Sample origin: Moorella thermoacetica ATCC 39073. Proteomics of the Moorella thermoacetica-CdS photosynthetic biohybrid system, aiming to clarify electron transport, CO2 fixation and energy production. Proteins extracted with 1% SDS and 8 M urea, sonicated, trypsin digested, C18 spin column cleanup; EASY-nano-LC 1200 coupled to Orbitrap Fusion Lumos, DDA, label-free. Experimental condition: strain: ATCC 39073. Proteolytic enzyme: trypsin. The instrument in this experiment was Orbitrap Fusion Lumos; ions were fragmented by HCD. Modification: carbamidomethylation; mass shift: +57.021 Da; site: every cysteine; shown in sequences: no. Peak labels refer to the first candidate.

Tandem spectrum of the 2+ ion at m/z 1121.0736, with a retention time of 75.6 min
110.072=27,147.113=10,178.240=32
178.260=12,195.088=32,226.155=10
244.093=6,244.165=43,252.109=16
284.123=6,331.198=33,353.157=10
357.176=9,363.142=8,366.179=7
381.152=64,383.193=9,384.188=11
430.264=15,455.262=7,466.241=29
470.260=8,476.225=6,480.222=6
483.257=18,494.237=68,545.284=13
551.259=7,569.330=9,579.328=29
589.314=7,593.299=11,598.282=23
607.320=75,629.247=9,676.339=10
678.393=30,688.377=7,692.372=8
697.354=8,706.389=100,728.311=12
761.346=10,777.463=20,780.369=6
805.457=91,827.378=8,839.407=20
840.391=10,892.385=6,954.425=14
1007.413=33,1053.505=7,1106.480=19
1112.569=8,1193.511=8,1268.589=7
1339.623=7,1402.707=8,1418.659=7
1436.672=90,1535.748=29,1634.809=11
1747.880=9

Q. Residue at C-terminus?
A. Lysine, i.e. K.

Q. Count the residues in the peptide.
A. A total of 21 residues.

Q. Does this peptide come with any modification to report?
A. No.

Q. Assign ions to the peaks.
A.
- y1 +K, 147.113
- y2 +P, 244.165
- y3 +S, 331.198
- y4 +V, 430.264
- y6 +MD, 676.339
- y7 +Y, 839.407
- y8 +D, 954.425
- y9 +V, 1053.505
- y11 +SQ, 1268.589
- y12 +A, 1339.623
- y13 +P, 1436.672
- y14 +V, 1535.748
- y15 +V, 1634.809
- y16 +L, 1747.880
- b2 +HG, 195.088
- b3 +G, 252.109
- b4 +E, 381.152
- b5 +I, 494.237
- b6 +L, 607.320
- b7 +V, 706.389
- b8 +V, 805.457
- y2-18, 226.155
- y13-18, 1418.659
- b4-18, 363.142
- b5-18, 476.225
- b6-18, 589.314
- b7-18, 688.377
- a4, 353.157
- a5, 466.241
- a6, 579.328
- a7, 678.393
- a8, 777.463
- int(GGE), 244.093
- int(GGEI), 357.176
- int(PASQ), 384.188
- int(PASQV), 483.257
- int(PASQVD), 598.282
- imm(H), 110.072

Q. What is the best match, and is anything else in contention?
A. HGGEILVVPASQVDYMDVSPK (confidence 90%)

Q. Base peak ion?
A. The identity of the m/z 706.389 peak is b7: the first 7 residues (HGGEILV), charge 1+.

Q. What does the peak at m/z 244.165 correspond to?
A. Identity of m/z 244.165: y2 - the last 2 residues (PK), charge 1+.

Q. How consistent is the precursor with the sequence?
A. m/z calculated: 1121.0646. Resulting error: +8.0 ppm.